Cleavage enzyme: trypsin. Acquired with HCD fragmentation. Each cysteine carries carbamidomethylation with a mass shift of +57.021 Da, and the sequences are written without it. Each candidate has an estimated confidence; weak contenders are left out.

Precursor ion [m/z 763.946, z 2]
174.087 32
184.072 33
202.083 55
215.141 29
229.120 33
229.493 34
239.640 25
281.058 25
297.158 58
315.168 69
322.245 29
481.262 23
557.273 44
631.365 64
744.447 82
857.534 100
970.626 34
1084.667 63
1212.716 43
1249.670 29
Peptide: NSLQNILIEEIIK, probability 0.99
Mods: none
Formula: C68H119N17O22
Intensity explained: 78%
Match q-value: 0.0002
Observed mass: 1525.877 Da
Stretches of unproven order: N1-S2, E9-K13
Ion assignments:
174.087 32 a2
184.072 33 b2-H2O
202.083 55 b2
215.141 29 ?
229.120 33 ?
229.493 34 ?
239.640 25 ?
281.058 25 ?
297.158 58 b3-H2O
315.168 69 b3
322.245 29 ?
481.262 23 ?
557.273 44 b5
631.365 64 y5
744.447 82 y6
857.534 100 y7
970.626 34 y8
1084.667 63 y9
1212.716 43 y10
1249.670 29 b11-H2O